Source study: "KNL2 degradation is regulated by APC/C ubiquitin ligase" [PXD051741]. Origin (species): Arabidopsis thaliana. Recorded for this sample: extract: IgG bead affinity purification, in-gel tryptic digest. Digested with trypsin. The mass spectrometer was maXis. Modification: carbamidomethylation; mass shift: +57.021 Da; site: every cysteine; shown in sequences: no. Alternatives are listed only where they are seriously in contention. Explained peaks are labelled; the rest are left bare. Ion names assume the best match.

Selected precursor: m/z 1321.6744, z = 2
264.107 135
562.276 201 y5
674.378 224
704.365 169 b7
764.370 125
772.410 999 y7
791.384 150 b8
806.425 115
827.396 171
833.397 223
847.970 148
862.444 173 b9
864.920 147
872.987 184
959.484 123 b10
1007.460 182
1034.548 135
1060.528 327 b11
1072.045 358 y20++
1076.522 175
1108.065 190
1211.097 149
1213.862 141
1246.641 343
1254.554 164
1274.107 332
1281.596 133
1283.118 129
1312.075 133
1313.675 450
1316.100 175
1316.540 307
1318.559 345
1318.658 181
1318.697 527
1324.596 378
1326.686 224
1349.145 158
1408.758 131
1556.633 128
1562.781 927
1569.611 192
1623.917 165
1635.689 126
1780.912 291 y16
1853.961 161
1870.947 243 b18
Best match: EVLSAGFSAPTPIQAQSWPIAMQGR
Confidence in the match: fairly confident
Other contenders: none in contention
Elemental formula: C118H184N32O35S
Calculated mass: 2641.3323 Da
Share of listed intensity explained: 27%
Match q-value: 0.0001
Neutral mass: 2641.334 Da